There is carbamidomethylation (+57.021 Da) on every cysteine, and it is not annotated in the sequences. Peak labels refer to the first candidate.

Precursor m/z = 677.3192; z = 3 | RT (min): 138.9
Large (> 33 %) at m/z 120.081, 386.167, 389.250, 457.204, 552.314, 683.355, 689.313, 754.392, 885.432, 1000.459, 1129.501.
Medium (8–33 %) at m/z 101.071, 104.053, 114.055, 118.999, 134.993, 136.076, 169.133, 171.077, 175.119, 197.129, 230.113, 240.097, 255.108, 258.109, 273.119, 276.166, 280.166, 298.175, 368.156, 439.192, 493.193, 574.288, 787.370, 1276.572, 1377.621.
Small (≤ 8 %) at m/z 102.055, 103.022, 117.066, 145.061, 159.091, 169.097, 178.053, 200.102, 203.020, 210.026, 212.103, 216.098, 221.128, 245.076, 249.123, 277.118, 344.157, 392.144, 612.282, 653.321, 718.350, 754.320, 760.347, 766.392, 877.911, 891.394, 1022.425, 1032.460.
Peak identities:
* 754.39 = y6
* 683.36 = y5
* 457.20 = b5
* 552.31 = y4
* 1000.46 = y8
* 120.08 = immonium F
* 386.17 = b4
* 1129.50 = y9
* 885.43 = y7
* 389.25 = y3
* 689.31 = y11(2+)
* 1377.62 = y11
* 368.16 = b4-H2O
* 258.11 = b3
* 171.08 = b2
* 240.10 = b3-H2O
* 104.05 = immonium M
* 276.17 = y2
* 175.12 = y1
* 114.06 = b1
* 298.18 = internal PVT
* 787.37 = y13(2+)
* 439.19 = b5-H2O
* 169.13 = internal PV-CO
* 197.13 = internal PV
* 273.12 = internal GSQ
* 230.11 = a3
* 255.11 = internal GSQ-H2O
* 136.08 = immonium Y
* 280.17 = internal PVT-H2O
* 101.07 = immonium Q
* 493.19 = internal TFED
* 574.29 = internal PVTFE
* 169.10 = internal AP
* 392.14 = internal FED
* 249.12 = internal TF
* 277.12 = internal FE
* 102.06 = immonium E
* 221.13 = internal TF-CO
* 653.32 = b7
* 117.07 = internal GS-CO
* 245.08 = internal ED
* 877.91 = y15-H2O(2+)
* 216.10 = internal SQ
* 200.10 = internal QA
* 344.16 = internal GSQA
* 145.06 = internal GS
Possible peptides:
1. (+42.01)-AGSQAPVTFEDMAMYLTR: 0.99
Modifications: acetylation on the N-terminus
Formula: C88H136N22O29S2
Monoisotopic mass: 2028.9285 Da
Bond coverage: 15 of 17
Source protein: Zinc finger protein 436 (ZNF436, Q9C0F3)
Location: 8-25
Measured neutral mass: 2028.936 Da
Residues whose order the peaks leave open: P6-V7, T8-F9

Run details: Derived from Homo sapiens. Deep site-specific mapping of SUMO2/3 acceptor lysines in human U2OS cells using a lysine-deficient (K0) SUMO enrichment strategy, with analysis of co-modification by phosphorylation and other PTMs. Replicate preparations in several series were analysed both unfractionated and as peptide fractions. Recorded for this sample: strain: U2OS; material: cells; method: Q Exactive HF. Method used for fragmentation: HCD.